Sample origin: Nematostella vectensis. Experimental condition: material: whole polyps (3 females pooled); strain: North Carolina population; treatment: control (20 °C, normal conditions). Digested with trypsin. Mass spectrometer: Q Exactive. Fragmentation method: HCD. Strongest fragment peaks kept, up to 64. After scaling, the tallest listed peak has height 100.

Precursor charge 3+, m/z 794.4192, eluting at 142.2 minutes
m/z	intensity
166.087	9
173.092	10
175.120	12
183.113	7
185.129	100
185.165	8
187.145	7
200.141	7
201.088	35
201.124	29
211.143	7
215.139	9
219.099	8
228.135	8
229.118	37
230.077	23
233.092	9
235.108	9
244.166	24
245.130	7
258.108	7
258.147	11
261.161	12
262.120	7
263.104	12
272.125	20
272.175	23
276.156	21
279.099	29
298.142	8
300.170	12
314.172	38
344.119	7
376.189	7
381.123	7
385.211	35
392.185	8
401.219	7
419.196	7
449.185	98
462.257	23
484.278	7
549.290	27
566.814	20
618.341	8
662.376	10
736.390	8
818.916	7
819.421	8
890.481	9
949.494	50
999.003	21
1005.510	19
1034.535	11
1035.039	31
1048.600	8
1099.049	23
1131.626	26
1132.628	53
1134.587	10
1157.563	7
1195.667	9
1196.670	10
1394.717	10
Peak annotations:
185.129	b2+
949.494	y16++
314.172	b3+
385.211	b4+
549.290	y5+
1099.049	y19++
462.257	y4+
999.003	y17++
276.156	y2+
272.125	internal AEA
1005.510	y9+
1034.535	y18++
258.147	y2-H2O+
662.376	y6+
1134.587	y20++
890.481	y8+
819.421	y14++ isotope
736.390	y13-H2O++
484.278	b5+
818.916	y14++
Sequence: LAEAVFNFQEKVDDLLSSVEK, probability 99%
Mods: none
Formula: C107H169N25O36
Theoretical neutral mass: 2380.2162 Da
Precursor error: +8.2 ppm
Precursor neutral mass: 2380.236 Da
Stretches of unproven order: F6-N7, F8-V12, D14-L15, S18-V19, E20-K21